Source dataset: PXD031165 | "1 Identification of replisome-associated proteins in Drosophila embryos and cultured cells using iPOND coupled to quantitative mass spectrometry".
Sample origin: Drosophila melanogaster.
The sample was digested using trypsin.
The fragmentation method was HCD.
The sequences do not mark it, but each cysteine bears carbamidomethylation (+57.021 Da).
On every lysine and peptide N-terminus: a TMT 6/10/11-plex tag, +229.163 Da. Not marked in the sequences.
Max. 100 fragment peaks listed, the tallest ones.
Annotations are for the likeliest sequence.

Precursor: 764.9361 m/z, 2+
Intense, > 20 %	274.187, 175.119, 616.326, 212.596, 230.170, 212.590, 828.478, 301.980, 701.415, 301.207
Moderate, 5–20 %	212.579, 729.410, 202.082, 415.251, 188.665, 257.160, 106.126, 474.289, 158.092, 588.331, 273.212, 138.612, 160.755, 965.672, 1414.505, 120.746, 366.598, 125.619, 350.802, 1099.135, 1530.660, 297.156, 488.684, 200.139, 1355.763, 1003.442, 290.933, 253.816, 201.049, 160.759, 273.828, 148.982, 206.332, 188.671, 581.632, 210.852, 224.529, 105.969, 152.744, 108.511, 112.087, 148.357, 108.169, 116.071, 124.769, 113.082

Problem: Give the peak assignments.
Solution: 175.119 (y_1 +R); 274.187 (y_2 +V); 301.207 (b_1 +A); 415.251 (b_2 +N); 616.326 (b_4 +SN); 729.410 (b_5 +L); 828.478 (b_6 +V); 158.092 (y_1-17); 257.160 (y_2-17); 273.212 (a_1); 474.289 (a_3); 588.331 (a_4); 701.415 (a_5); 112.087 (imm(R-17)); 230.170 (cleaved tag)

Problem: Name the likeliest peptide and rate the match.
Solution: ANSNLVLQADVR
Estimated confidence: almost certain, 99%
Competing matches: none